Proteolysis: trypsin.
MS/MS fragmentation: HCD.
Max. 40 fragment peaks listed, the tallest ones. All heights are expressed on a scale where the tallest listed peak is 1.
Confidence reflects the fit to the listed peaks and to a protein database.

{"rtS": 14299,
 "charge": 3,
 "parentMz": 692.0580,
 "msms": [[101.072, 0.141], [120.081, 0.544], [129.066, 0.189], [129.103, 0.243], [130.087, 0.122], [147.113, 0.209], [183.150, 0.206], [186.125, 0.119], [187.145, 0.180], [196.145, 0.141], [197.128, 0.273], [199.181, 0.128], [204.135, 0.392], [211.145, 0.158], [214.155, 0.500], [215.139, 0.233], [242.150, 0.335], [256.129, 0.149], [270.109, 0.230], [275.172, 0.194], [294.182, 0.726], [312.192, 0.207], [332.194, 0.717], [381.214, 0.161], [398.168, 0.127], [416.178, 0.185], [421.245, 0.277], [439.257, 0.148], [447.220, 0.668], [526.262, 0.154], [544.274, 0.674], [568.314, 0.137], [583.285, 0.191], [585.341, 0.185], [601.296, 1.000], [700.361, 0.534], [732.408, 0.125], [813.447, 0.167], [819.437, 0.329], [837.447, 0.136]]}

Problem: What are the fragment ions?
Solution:
147.113: y1+
204.135: y2+
275.172: y3+
332.194: y4+
447.220: y5+
544.274: y6+
601.296: y7+
700.361: y8+
813.447: y9+
242.150: b2+
837.447: b7+
129.103: y1-H2O+
130.087: y1-NH3+
186.125: y2-H2O+
439.257: b4-NH3+
585.341: b5-H2O+
732.408: b6-H2O+
819.437: b7-H2O+
101.072: a1+
214.155: a2+
129.066: int(GA)
183.150: int(PL-CO)
187.145: int(IT-CO)
197.128: int(IT-H2O)
211.145: int(PL)
215.139: int(IT)
270.109: int(GPN[Deamidated])
294.182: int(PLT-H2O)
312.192: int(PLT)
398.168: int(PN[Deamidated]GAG)
120.081: Imm-F

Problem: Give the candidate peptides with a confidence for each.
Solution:
1. QIITFFSPLTILVGPN[Deamidated]GAGK (0.99)

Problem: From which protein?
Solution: DNA repair protein RAD50 (RAD50, Q92878), residues 23 to 42.

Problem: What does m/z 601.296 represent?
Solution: It is y7+ at m/z 601.296: the last 7 residues (GPNGAGK), charge 1+.